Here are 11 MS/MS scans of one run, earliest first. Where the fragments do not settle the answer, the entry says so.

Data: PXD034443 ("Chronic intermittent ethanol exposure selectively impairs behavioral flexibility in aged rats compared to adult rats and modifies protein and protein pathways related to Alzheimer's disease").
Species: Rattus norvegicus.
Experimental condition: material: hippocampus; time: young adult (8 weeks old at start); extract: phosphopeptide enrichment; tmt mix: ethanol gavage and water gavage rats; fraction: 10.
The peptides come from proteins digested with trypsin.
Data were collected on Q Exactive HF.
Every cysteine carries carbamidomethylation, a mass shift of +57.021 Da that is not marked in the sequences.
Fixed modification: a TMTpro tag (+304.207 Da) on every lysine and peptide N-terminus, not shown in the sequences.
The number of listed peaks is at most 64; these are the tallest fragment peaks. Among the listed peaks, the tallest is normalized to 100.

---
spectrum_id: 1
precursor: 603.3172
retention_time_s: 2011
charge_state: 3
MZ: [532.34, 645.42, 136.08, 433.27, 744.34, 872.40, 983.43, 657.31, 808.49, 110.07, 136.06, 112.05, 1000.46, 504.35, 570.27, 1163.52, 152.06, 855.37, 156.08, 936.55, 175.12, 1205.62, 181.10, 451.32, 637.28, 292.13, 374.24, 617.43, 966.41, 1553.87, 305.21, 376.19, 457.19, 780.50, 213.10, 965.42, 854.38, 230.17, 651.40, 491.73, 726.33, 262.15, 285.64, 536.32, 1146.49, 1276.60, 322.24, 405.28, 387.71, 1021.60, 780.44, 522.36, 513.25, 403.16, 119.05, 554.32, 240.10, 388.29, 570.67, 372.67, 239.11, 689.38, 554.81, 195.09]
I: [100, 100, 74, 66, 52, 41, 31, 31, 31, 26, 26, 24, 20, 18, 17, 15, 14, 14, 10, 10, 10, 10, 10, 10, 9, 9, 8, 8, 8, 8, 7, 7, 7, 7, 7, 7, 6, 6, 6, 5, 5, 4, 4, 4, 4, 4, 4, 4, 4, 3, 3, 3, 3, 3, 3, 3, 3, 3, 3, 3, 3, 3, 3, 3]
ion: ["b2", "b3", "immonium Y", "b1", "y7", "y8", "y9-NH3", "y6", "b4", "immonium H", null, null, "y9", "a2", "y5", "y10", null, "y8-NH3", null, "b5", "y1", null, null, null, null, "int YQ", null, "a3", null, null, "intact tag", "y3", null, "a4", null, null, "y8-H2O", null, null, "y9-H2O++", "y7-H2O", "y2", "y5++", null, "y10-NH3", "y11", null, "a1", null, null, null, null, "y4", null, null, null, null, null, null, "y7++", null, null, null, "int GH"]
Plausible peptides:
1. QVLYQQSSGHNSR (0.99)
Modifications: only the fixed ones | Elemental formula: C70[13C]7H123N23[15N]2O25 | Matched intensity: 77% | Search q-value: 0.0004 | Source protein: Mammalian ependymin-related protein 1 (Epdr1, Q5XII0) | Taxon: Rattus norvegicus | Precursor neutral mass: 1806.930 Da | Residues the ladder does not order: none

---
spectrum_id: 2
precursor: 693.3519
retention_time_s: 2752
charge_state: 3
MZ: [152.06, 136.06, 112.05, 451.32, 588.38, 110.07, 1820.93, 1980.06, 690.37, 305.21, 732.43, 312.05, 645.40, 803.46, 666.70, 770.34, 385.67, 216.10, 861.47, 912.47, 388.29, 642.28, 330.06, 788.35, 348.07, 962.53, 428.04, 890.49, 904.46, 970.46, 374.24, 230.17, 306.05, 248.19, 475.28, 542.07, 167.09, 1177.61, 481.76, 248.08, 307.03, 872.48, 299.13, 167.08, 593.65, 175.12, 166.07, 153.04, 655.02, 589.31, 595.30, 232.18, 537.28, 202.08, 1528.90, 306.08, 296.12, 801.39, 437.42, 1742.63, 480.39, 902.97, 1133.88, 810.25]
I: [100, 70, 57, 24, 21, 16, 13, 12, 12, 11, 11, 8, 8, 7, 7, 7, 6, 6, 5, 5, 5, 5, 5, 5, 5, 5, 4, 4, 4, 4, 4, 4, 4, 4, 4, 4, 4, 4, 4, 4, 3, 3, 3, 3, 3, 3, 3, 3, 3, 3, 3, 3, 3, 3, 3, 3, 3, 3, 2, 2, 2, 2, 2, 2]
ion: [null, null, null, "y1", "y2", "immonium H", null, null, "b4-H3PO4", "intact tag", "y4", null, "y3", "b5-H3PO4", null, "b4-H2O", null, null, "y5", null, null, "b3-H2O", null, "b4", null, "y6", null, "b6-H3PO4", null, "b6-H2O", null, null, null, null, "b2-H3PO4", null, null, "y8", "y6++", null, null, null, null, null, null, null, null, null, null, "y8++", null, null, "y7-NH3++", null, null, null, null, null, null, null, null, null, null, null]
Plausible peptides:
1. S[Phospho]TSQLSQTESGHK (0.80)
2. ST[Phospho]SQLSQTESGHK (0.15)
Positional isomers that this scan does not fully resolve.
Source protein: Regulating synaptic membrane exocytosis protein 1 (Rims1, Q9JIR4) | Taxon: Rattus norvegicus | Precursor neutral mass: 2077.034 Da

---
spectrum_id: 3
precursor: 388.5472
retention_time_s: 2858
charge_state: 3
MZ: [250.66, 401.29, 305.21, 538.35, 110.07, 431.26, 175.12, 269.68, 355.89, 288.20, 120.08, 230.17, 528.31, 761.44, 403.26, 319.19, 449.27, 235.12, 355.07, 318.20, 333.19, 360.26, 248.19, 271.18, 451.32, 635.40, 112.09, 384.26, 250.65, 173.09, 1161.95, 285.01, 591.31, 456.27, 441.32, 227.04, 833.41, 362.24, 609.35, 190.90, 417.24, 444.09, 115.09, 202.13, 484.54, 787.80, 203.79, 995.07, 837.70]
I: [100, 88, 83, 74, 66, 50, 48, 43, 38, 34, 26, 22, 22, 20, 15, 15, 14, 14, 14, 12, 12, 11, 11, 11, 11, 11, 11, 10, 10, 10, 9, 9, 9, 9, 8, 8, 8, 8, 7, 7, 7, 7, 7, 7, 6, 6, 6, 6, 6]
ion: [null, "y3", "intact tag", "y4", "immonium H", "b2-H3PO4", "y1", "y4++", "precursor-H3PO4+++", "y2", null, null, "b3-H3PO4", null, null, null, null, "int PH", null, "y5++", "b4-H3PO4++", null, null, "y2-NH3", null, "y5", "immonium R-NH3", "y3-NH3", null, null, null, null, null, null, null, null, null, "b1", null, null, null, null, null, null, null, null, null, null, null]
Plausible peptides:
1. GS[Phospho]PHLLR (0.99)
Modifications: phosphorylation on S2 | Elemental formula: C42[13C]7H84N13[15N]2O15P | Matched intensity: 61% | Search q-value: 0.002 | Source protein: Transmembrane and coiled-coil domain family 2 (Tmcc2, D3ZE26) | Taxon: Rattus norvegicus | Precursor neutral mass: 1162.620 Da | Residues the ladder does not order: none

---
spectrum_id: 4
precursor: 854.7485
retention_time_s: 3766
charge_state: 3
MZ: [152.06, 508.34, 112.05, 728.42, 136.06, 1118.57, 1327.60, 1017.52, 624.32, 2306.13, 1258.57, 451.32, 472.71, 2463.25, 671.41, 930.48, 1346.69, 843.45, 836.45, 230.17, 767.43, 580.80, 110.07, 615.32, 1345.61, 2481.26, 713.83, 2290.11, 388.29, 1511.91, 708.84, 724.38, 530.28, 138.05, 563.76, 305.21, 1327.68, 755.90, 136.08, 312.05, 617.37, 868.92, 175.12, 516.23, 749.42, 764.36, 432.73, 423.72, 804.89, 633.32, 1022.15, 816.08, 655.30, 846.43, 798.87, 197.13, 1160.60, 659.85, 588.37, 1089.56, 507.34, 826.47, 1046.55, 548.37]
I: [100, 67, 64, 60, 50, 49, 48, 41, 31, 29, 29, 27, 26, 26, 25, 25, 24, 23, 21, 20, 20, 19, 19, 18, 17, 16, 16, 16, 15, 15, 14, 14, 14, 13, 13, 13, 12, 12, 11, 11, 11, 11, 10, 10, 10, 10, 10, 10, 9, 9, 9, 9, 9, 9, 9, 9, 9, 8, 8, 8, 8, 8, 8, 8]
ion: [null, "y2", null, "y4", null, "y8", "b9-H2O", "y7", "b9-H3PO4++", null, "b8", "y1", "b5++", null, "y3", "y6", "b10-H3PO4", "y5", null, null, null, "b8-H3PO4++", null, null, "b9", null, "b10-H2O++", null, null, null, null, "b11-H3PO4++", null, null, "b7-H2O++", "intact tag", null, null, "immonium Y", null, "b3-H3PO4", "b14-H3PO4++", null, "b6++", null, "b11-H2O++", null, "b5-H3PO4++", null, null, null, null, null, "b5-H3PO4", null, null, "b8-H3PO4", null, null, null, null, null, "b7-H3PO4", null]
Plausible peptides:
1. RSS[Phospho]NDSLNSVTSSDGYGK (0.55)
2. RS[Phospho]SNDSLNSVTSSDGYGK (0.35)
3. RSSNDS[Phospho]LNSVTSSDGYGK (0.05)
Positional isomers that this scan does not fully resolve.
Source protein: Adenomatous polyposis coli protein (Apc, P70478) | Taxon: Rattus norvegicus | Precursor neutral mass: 2561.224 Da

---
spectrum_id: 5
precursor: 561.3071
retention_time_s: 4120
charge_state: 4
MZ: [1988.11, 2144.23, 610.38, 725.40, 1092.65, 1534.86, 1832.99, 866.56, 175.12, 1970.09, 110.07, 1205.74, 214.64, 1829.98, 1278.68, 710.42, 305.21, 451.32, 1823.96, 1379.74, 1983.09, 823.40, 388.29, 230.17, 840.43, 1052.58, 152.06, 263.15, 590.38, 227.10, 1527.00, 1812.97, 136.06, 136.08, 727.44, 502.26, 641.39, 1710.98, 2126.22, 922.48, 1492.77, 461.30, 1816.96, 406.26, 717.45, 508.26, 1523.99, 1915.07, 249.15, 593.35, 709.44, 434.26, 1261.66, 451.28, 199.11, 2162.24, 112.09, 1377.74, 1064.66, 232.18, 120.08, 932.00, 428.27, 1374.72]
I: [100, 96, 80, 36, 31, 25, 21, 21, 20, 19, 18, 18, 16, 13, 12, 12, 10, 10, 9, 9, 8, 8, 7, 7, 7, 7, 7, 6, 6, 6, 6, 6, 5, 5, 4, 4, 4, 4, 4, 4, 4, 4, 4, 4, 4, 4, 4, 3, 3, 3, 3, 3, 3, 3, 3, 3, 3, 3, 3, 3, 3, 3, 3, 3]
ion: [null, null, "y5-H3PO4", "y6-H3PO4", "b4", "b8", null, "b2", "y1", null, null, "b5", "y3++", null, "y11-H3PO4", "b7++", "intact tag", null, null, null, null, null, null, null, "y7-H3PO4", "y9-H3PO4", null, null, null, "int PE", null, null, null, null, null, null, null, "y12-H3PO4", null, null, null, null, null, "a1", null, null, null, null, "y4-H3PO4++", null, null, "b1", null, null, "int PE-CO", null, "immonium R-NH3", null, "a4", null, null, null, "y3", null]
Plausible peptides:
1. EKPELVDDLS[Phospho]PRR (0.99)
Modifications: phosphorylation on S10 | Elemental formula: C82[13C]14H163N22[15N]4O32P | Matched intensity: 43% | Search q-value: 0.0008 | Source protein: Protein piccolo (Pclo, Q9JKS6) | Taxon: Rattus norvegicus | Precursor neutral mass: 2241.199 Da | Residues the ladder does not order: P3-E4, V6-D7, L9-S10, P11-R12

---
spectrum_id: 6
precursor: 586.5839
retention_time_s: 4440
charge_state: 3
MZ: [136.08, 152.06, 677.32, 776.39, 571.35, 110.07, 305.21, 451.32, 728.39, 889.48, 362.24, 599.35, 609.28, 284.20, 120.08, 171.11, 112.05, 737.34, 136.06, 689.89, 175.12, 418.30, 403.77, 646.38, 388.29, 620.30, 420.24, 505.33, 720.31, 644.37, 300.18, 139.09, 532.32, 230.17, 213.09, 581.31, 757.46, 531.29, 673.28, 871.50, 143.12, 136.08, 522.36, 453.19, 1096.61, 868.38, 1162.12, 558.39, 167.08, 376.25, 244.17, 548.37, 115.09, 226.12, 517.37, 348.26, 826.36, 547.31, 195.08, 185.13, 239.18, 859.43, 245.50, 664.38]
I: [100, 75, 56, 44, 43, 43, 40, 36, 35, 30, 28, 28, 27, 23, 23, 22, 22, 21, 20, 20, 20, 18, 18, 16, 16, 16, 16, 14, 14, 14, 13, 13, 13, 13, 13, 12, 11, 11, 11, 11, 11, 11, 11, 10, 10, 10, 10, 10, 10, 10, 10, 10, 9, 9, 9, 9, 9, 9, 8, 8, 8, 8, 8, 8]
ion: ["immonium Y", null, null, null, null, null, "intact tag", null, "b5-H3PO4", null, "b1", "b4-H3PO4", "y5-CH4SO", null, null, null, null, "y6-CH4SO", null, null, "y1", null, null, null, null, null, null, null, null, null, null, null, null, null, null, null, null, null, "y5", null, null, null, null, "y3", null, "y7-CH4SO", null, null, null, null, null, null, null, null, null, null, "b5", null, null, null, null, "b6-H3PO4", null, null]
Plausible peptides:
1. GPS[Phospho]AEMQGYM[Oxidation]MR (0.50)
2. GPS[Phospho]AEMQGYMM[Oxidation]R (0.45)
Positional isomers that this scan does not fully resolve.
Source protein: Ras/Rap GTPase-activating protein SynGAP (Syngap1, Q9QUH6) | Taxon: Rattus norvegicus | Precursor neutral mass: 1756.730 Da

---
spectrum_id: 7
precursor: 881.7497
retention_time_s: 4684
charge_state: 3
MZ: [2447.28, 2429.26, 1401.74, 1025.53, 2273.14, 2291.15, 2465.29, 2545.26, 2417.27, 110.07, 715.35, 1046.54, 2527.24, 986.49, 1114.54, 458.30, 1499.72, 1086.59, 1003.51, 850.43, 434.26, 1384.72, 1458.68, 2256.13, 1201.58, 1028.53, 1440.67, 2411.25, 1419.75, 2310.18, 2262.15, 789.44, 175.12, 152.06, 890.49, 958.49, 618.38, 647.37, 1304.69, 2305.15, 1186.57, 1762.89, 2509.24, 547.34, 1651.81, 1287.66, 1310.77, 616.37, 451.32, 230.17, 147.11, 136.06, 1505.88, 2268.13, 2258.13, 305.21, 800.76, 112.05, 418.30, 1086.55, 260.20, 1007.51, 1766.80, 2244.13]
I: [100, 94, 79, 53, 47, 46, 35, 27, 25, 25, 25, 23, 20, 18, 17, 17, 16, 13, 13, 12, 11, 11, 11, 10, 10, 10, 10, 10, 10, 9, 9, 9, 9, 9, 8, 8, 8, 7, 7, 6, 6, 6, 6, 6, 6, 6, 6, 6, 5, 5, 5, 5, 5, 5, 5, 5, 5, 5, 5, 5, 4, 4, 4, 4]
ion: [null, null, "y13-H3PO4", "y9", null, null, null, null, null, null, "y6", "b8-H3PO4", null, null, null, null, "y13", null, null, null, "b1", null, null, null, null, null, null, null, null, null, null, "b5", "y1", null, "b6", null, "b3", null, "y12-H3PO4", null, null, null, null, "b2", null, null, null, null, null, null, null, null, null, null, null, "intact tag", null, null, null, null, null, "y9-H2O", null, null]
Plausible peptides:
1. ELAGNTSS[Phospho]PPLS[Phospho]PGRPSPMQR (0.85)
2. ELAGNTS[Phospho]SPPLS[Phospho]PGRPSPMQR (0.15)
Positional isomers that this scan does not fully resolve.
Modifications: phosphorylation on S8 and phosphorylation on S12 | Elemental formula: C99[13C]7H178N30[15N]2O40P2S | Matched intensity: 26% | Source protein: BCL11 transcription factor A (Bcl11a, A0A8I6ATN1) | Taxon: Rattus norvegicus | Precursor neutral mass: 2642.227 Da | Residues the ladder does not order: G4-N5, S7-S8, P9-S12, P13-R15, P16-Q20

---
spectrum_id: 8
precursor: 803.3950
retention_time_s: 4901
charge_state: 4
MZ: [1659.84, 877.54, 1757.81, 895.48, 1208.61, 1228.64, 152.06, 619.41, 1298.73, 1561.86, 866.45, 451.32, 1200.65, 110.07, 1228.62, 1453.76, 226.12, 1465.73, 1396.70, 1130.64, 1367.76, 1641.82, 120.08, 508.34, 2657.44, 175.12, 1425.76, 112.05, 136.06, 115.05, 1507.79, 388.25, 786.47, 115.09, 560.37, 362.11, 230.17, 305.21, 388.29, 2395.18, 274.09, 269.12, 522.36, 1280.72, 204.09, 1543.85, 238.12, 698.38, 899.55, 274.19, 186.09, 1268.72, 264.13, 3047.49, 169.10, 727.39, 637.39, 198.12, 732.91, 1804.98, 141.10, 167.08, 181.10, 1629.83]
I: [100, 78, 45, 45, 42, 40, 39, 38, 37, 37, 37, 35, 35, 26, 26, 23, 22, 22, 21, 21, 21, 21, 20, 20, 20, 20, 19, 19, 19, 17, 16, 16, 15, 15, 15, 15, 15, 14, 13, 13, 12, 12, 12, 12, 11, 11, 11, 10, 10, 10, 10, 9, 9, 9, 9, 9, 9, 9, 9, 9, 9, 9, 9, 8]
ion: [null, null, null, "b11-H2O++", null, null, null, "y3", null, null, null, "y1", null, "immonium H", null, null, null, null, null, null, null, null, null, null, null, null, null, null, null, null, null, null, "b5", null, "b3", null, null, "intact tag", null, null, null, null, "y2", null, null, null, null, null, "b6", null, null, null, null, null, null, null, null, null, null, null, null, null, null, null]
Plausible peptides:
1. IAAPELHKGDS[Phospho]DS[Phospho]EEDEPAK (0.90)
Modifications: phosphorylation on S11 and phosphorylation on S13 | Elemental formula: C113[13C]21H217N27[15N]6O52P2 | Matched intensity: 16% | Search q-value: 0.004 | Source protein: Papillary renal cell carcinoma (Translocation-associated) (Predicted) (Prcc, A0A9K3Y8G4) | Taxon: Rattus norvegicus | Precursor neutral mass: 3209.551 Da | Residues the ladder does not order: I1-A3, P4-E5, H7-E17

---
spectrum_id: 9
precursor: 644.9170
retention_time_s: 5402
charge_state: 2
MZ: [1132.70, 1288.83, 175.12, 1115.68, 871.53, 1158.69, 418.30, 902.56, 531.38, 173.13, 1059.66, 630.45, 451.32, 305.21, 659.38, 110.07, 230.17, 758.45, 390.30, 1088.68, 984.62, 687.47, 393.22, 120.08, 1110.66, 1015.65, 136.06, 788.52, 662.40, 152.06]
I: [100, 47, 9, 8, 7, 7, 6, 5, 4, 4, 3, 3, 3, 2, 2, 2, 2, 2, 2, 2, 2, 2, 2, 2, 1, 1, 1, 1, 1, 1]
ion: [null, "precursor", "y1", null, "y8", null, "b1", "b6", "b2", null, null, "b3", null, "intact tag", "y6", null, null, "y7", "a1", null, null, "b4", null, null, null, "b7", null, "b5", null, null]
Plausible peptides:
1. ILVGTNLVR (0.99)
Modifications: only the fixed ones | Elemental formula: C52[13C]7H106N14[15N]2O15 | Matched intensity: 40% | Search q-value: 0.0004 | Source protein: Vacuolar protein sorting-associated protein 35 (Vps35, A0A8I6AI89) | Taxon: Rattus norvegicus | Precursor neutral mass: 1287.819 Da | Residues the ladder does not order: none

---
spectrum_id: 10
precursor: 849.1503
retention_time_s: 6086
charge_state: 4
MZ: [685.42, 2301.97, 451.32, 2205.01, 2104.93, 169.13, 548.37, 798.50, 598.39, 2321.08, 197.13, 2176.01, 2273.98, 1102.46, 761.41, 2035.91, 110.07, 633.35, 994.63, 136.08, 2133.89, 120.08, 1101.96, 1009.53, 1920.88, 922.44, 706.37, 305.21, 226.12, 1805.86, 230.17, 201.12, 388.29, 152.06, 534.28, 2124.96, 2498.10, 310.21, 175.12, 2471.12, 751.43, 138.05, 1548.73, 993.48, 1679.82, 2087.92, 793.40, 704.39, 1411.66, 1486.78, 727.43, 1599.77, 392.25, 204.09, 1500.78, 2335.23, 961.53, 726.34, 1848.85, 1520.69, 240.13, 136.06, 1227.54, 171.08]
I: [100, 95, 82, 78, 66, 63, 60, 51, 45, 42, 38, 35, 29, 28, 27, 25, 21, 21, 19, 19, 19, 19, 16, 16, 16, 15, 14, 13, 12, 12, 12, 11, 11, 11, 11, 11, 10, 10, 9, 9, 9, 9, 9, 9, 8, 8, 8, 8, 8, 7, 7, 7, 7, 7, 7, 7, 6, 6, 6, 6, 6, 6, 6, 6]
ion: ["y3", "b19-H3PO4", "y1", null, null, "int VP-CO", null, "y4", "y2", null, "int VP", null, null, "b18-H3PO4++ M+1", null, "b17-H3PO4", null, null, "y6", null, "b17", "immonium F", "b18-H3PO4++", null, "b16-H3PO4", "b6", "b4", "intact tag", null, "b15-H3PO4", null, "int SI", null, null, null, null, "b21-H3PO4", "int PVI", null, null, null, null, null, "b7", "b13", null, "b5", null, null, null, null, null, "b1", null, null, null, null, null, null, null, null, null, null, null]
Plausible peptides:
1. SQGESEAQDSISRGS[Phospho]DDS[Phospho]VPVISFK (0.55)
2. SQGESEAQDS[Phospho]ISRGSDDS[Phospho]VPVISFK (0.25)
3. SQGESEAQDSIS[Phospho]RGSDDS[Phospho]VPVISFK (0.15)
Positional isomers that this scan does not fully resolve.
Source protein: Ribosomal protein S6 kinase delta-1 (Rps6kc1, A0A0G2KB60) | Taxon: Rattus norvegicus | Precursor neutral mass: 3392.572 Da

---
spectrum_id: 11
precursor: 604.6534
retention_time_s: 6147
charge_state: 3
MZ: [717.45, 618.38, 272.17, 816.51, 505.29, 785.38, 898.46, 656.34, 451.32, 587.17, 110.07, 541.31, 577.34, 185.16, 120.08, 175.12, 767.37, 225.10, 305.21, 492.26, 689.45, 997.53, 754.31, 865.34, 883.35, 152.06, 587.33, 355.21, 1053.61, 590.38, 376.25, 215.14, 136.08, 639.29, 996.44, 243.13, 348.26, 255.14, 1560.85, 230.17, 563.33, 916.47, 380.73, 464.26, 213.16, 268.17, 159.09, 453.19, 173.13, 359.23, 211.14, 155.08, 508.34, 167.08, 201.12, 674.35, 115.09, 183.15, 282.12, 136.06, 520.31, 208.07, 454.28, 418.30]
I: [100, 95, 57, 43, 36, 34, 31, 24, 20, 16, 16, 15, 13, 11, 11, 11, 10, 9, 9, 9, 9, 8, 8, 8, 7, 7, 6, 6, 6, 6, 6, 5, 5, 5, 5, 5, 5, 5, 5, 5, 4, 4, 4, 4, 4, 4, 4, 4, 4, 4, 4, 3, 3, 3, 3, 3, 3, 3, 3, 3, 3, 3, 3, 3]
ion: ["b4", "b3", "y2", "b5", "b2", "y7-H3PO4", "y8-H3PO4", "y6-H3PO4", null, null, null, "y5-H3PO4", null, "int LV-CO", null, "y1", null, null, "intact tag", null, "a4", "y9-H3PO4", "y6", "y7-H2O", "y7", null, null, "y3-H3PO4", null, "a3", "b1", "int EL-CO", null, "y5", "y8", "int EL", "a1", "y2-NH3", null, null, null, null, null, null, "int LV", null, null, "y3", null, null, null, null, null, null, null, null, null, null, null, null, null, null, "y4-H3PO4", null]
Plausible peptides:
1. AELVVIEDSVT[Phospho]PR (0.99)
Modifications: phosphorylation on T11 | Elemental formula: C70[13C]7H132N17[15N]2O28P | Matched intensity: 73% | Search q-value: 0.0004 | Source protein: Paralemmin-1 (Palm, Q920Q0) | Taxon: Rattus norvegicus | Precursor neutral mass: 1810.938 Da | Residues the ladder does not order: S9-V10